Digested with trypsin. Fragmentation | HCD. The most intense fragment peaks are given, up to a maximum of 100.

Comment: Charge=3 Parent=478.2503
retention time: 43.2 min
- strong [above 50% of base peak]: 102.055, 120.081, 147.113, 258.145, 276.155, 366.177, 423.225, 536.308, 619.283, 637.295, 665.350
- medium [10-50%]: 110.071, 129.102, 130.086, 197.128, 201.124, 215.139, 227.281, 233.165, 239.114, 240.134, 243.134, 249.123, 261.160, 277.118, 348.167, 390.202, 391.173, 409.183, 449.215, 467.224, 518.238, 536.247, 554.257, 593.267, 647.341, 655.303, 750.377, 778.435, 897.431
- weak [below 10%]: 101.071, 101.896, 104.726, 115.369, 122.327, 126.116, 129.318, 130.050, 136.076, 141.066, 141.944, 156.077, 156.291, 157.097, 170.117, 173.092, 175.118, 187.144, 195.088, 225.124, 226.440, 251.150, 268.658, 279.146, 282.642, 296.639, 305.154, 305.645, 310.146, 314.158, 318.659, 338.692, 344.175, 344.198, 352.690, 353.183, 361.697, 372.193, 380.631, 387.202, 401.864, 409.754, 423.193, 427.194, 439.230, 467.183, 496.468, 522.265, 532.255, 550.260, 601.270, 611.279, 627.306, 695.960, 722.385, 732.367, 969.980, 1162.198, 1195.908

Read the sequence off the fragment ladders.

Neutral precursor mass: 1431.729 Da, from m/z 478.2503 at charge 3+.

Start at 19.018 (water plus a proton) and follow the y series from the C-terminus:
y1 147.113: +128.095 = K
y2 276.155: +129.042 = E
y3 423.225: +147.070 = F
y4 536.308: +113.083 = L/I
y5 665.350: +129.042 = E
y6 778.435: +113.085 = L/I
Mass difference, last y ion to MH+: 654.30 = a gap, not read here

b ions: N-terminus first, starting mass one proton (1.007):
b? 366.177: +365.170 = a gap, not read here
b? 467.224: +101.047 = T
b? 554.257: +87.033 = S
b? 655.303: +101.046 = T
b? 897.431: +242.128 = a gap that could be E + L/I, or K + N

From these steps alone: {365.170}TSTLELFEK. Mass does not tell L from I, so L stands for either.

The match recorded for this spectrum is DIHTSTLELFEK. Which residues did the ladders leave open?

Gap 365.170 -> DIH (365.170)
Peptide mass: 1431.725 Da (calculated).

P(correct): 0.99
Peak assignments: 102.055 [E immonium], 110.071 [H immonium], 120.081 [F immonium], 129.102 [y1-H2O], 130.086 [y1-NH3], 147.113 [y1], 187.144 [TL-CO internal], 197.128 [TL-H2O internal], 201.124 [a2], 215.139 [TL internal], 225.124 [LE-H2O internal], 233.165 [LF-CO internal], 239.114 [HT internal], 243.134 [LE internal], 249.123 [FE-CO internal], 251.150 [IH internal], 258.145 [y2-H2O], 261.160 [LF internal], 268.658 [y4++], 276.155 [y2], 277.118 [FE internal], 348.167 [b3-H2O], 366.177 [b3], 372.193 [ELF-H2O internal], 390.202 [ELF internal], 423.225 [y3], 427.194 [HTST internal], 439.230 [a4], 449.215 [b8++], 467.224 [b4], 536.247 [b5-H2O], 536.308 [y4], 554.257 [b5], 627.306 [a6], 637.295 [b6-H2O], 647.341 [y5-H2O], 655.303 [b6], 665.350 [y5], 750.377 [b7-H2O], 778.435 [y6], 897.431 [b8]